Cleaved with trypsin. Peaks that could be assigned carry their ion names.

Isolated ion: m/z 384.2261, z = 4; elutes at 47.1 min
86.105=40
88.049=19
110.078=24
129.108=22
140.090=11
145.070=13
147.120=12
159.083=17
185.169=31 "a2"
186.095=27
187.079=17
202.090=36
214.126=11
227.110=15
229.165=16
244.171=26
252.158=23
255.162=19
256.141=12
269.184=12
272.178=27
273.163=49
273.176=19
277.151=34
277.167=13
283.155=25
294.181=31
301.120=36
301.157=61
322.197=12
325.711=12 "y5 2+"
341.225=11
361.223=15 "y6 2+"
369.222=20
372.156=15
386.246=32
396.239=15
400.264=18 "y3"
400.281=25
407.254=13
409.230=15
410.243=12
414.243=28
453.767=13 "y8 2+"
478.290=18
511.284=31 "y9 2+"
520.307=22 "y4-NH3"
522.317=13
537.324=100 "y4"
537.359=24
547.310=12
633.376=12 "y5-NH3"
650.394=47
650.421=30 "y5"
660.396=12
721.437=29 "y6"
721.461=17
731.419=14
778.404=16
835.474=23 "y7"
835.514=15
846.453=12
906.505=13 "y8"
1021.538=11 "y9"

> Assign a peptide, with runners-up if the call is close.
1. VLSGGVDANALHRPK - 0.99

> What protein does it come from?
Transcription termination factor Rho (rho, P56466, Helicobacter pylori), residues 303 to 317.

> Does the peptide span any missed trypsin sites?
Count: 0.

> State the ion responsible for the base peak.
For m/z 537.324, the assignment is y4: the last 4 residues (HRPK), charge 1+.